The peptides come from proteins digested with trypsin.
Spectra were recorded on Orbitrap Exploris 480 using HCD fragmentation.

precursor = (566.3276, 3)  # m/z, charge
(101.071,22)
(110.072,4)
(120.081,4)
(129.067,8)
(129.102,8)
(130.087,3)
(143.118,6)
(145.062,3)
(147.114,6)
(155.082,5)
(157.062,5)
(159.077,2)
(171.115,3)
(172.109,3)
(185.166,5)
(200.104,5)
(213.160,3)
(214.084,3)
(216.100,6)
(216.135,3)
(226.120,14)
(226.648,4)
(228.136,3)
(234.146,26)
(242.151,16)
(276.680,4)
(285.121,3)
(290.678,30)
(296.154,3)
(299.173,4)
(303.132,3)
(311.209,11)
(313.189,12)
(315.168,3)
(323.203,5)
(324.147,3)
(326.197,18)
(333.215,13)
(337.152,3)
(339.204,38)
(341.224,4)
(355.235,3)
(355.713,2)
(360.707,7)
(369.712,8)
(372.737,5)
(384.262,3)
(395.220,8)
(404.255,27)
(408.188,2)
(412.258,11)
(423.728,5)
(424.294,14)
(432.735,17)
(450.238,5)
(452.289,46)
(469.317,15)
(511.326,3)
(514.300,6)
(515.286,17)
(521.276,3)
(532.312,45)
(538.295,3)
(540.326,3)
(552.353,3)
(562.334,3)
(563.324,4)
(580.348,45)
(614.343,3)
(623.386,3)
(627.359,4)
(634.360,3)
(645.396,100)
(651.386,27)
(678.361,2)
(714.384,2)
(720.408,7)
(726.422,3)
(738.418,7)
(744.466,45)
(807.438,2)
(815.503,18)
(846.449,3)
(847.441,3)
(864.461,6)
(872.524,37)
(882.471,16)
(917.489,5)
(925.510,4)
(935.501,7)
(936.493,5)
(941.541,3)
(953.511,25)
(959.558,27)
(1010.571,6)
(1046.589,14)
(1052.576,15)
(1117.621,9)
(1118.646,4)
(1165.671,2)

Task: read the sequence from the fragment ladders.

The precursor is at m/z 566.3276, its charge is 3+, and its neutral mass is 1695.961 Da.

y ions read from the C-terminal end; the starting point is water plus a proton (19.018):
y1 147.114: +128.096 = K
y2 234.146: +87.032 = S
y3 333.215: +99.069 = V
y4 404.255: +71.040 = A
y5 532.312: +128.057 = Q
y6 645.396: +113.084 = L/I
y7 744.466: +99.070 = V
y8 815.503: +71.037 = A
y9 872.524: +57.021 = G
y10 959.558: +87.034 = S
y11 1046.589: +87.031 = S
y12 1117.621: +71.032 = A
Intact peptide (MH+) less the final y ion: 579.35 = a stretch of undetermined residues

The b ions, taken from the N-terminus, build up from a proton (1.007):
b2 155.082: +154.075 = a gap that may be G + P (this step gives no order)
b3 226.120: +71.038 = A
b4 339.204: +113.084 = L/I
b5 452.289: +113.085 = L/I
b6 580.348: +128.059 = Q
b7 651.386: +71.038 = A
b8 738.418: +87.032 = S
b10 882.471: +144.053 = a gap that may be G + S (this step gives no order)
b11 953.511: +71.040 = A
b12 1052.576: +99.065 = V
b13 1165.671: +113.095 = L/I

Reading, N- to C-terminus: [154.075]ALLQASSGAVLQAVSK (unresolved stretches are given as masses). L is written for L/I.

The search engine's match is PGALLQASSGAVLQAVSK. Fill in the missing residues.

Gap 154.075 -> PG (154.074)
Its calculated mass is 1695.952 Da, and the precursor gives 1695.961.

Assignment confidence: very strong, 99%
Fragment matches: 147.114 -> y1 +K | 234.146 -> y2 +S | 333.215 -> y3 +V | 404.255 -> y4 +A | 532.312 -> y5 +Q | 645.396 -> y6 +L | 323.203 -> y6²⁺ | 744.466 -> y7 +V | 372.737 -> y7²⁺ | 815.503 -> y8 +A | 872.524 -> y9 +G | 959.558 -> y10 +S | 1046.589 -> y11 +S | 1117.621 -> y12 +A | 155.082 -> b2 +PG | 226.120 -> b3 +A | 339.204 -> b4 +L | 452.289 -> b5 +L | 580.348 -> b6 +Q | 651.386 -> b7 +A | 738.418 -> b8 +S | 882.471 -> b10 +SG | 953.511 -> b11 +A | 1052.576 -> b12 +V | 1165.671 -> b13 +L | 129.102 -> y1-H2O | 130.087 -> y1-NH3 | 216.135 -> y2-H2O | 514.300 -> y5-H2O | 515.286 -> y5-NH3 | 941.541 -> y10-H2O | 614.343 -> y13-H2O²⁺ | 562.334 -> b6-H2O | 563.324 -> b6-NH3 | 634.360 -> b7-NH3 | 720.408 -> b8-H2O | 807.438 -> b9-H2O | 864.461 -> b10-H2O | 935.501 -> b11-H2O | 311.209 -> a4 | 424.294 -> a5 | 552.353 -> a6 | 623.386 -> a7 | 925.510 -> a11 | 129.067 -> internal GA | 143.118 -> internal AV-CO | 145.062 -> internal SG | 159.077 -> internal AS | 171.115 -> internal AV | 172.109 -> internal QA-CO | 185.166 -> internal VL-CO | 200.104 -> internal QA | 213.160 -> internal VL | 216.100 -> internal SGA | 228.136 -> internal GAV | 242.151 -> internal LQ | 299.173 -> internal QAV | 303.132 -> internal ASSG | 313.189 -> internal LQA | 315.168 -> internal SGAV | 355.235 -> internal LLQ | 412.258 -> internal AVLQ | 101.071 -> imm. Q